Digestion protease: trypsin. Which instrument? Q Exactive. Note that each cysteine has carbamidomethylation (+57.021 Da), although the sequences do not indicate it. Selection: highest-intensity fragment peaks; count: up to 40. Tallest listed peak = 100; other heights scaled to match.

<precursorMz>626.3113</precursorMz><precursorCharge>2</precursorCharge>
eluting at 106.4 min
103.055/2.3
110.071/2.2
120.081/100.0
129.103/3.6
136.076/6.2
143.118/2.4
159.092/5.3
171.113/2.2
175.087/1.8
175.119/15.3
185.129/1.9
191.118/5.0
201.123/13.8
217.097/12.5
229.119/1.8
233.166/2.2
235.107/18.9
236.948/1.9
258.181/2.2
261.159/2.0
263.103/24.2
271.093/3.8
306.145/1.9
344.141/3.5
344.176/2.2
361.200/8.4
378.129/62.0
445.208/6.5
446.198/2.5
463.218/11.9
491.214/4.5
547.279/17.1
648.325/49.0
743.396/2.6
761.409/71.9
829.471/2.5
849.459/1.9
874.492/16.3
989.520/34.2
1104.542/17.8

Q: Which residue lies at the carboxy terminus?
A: That is arginine (R).

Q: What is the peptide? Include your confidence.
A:
1. FDDILTWWR, 99%

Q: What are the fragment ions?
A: [(120.081, "F immonium"), (761.409, "y5"), (378.129, "b3"), (648.325, "y4"), (989.520, "y7"), (263.103, "b2"), (235.107, "a2"), (1104.542, "y8"), (547.279, "y3"), (874.492, "y6"), (175.119, "y1"), (201.123, "DI-CO internal"), (463.218, "a4"), (361.200, "y2"), (159.092, "W immonium"), (491.214, "b4"), (743.396, "y5-H2O"), (344.176, "y2-NH3"), (229.119, "DI internal")]